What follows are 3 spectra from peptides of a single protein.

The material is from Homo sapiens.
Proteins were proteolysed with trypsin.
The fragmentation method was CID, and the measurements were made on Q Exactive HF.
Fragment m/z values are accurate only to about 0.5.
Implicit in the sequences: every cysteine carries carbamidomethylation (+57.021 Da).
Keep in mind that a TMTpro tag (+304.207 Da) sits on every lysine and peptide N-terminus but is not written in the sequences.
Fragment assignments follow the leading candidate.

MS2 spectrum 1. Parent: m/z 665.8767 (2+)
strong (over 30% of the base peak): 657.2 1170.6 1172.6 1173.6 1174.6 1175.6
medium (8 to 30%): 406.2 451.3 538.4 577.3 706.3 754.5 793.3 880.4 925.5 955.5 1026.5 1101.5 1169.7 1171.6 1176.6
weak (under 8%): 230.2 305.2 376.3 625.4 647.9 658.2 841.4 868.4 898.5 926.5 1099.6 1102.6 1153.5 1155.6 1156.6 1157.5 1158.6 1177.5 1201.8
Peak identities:
| m/z | ion |
|---|---|
| 451.3 | y1 +K |
| 538.4 | y2 +S |
| 625.4 | y3 +S |
| 754.5 | y4 +E |
| 841.4 | y5 +S |
| 955.5 | y6 +N |
| 376.3 | b1 +A |
| 577.3 | b3 +NS |
| 706.3 | b4 +E |
| 793.3 | b5 +S |
| 880.4 | b6 +S |
| 657.2 | parent-H2O++ |
Sequences that fit: {"ANSESSK": 0.95, "TGNSESK": 0.05}
More than one sequence is compatible with the scan.

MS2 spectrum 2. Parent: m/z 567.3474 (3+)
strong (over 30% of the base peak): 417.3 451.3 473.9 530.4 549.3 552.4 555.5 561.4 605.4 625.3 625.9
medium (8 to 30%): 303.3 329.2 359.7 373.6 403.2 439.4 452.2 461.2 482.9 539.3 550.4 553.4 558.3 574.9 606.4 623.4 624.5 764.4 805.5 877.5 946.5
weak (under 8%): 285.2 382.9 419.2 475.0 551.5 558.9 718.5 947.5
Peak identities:
| m/z | ion |
|---|---|
| 451.3 | y1 +K |
| 552.4 | y2 +T |
| 623.4 | y3 +A |
| 764.4 | b4 |
| 382.9 | b4++ |
| 877.5 | b5 +I |
| 439.4 | b5++ |
| 482.9 | b6++ +S |
| 539.3 | b7++ +L |
| 574.9 | b8++ +A |
| 625.3 | b9++ +T |
| 718.5 | y4-H2O |
| 805.5 | y5-H2O |
| 946.5 | b6-H2O |
| 473.9 | b6-H2O++ |
| 530.4 | b7-H2O++ |
| 561.4 | parent-H2O+++ |
| 452.2 | y1 M+1 |
| 553.4 | y2 M+1 |
| 624.5 | y3 M+1 |
| 947.5 | b6-H2O M+1 |
Sequences that fit: {"CLSVISLATK": 0.99}

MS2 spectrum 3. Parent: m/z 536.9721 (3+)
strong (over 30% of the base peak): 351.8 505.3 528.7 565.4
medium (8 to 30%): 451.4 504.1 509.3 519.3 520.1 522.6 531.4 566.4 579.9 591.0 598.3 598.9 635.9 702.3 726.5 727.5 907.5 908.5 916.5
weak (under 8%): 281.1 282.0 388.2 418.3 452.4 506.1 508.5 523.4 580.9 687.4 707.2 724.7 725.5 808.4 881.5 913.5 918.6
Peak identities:
| m/z | ion |
|---|---|
| 451.4 | y1 +K |
| 565.4 | y2 +N |
| 702.3 | y3 +H |
| 351.8 | y3++ |
| 418.3 | b1 +L |
| 707.2 | b3 +CE |
| 808.4 | b4 +T |
| 907.5 | b5 +V |
| 522.6 | b6++ +H |
| 579.9 | b7++ +N |
| 531.4 | parent-H2O+++ |
| 452.4 | y1 M+1 |
| 566.4 | y2 M+1 |
| 908.5 | b5 M+1 |
Sequences that fit: {"LCETVHNK": 0.99}

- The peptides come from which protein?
  Wings apart-like protein homolog (WAPL, Q7Z5K2).

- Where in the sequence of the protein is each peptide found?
  ANSESSK (325-331), CLSVISLATK (675-684), LCETVHNK (775-782).

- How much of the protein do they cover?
  25 of the 1190 residues, or 2%.